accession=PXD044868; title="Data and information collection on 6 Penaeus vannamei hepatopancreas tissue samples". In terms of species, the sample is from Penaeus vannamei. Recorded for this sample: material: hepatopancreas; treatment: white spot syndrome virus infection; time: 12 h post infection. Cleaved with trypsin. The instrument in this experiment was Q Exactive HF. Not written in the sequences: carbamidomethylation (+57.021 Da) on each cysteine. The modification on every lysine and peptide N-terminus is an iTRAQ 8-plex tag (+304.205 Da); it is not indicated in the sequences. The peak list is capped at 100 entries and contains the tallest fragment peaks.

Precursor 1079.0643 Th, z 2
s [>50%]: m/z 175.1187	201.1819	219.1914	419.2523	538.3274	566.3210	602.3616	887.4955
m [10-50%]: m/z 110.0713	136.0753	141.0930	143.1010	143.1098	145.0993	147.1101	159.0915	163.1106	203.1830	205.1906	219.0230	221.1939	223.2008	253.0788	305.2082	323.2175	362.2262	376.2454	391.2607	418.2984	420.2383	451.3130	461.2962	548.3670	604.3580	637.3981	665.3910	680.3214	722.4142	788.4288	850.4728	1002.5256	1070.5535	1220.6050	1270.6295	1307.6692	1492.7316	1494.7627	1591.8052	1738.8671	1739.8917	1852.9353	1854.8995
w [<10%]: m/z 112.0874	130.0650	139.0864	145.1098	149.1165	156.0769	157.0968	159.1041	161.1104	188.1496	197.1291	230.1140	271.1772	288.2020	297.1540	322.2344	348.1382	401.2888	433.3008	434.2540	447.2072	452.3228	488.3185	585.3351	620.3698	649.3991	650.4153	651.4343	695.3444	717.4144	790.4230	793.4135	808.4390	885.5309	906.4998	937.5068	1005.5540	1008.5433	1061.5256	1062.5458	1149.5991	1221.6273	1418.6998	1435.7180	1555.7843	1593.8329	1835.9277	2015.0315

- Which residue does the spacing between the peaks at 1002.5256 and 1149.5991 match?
  The gap is 147.0735, which matches phenylalanine (F), residue mass 147.0684.

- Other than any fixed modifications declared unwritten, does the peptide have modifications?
  Nope.

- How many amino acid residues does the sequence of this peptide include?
  The peptide has 17 residues.

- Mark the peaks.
  y1 175.1187, y2 288.2020, y3 401.2888, y4 488.3185, y5 602.3616, y7 788.4288, y8 887.4955, y9 1002.5256, y10 1149.5991, y11 1220.6050, y12 1307.6692, y13 1435.7180, y14 1492.7316, y15 1591.8052, y16 1738.8671, b1 419.2523, b2 566.3210, b3 665.3910, b4 722.4142, b5 850.4728, b6 937.5068, b7 1008.5433, b9 1270.6295, b12 1555.7843, y2-NH3 271.1772, y5-NH3 585.3351, y13-NH3 1418.6998, b15-NH3 1852.9353, a1 391.2607, a2 538.3274, a3 637.3981, precursor-NH3^2+ 1070.5535, int(VG) 157.0968, immonium R-NH3 112.0874

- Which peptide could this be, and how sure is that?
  {"NFVGQSAFDVADNSLLR": 0.99}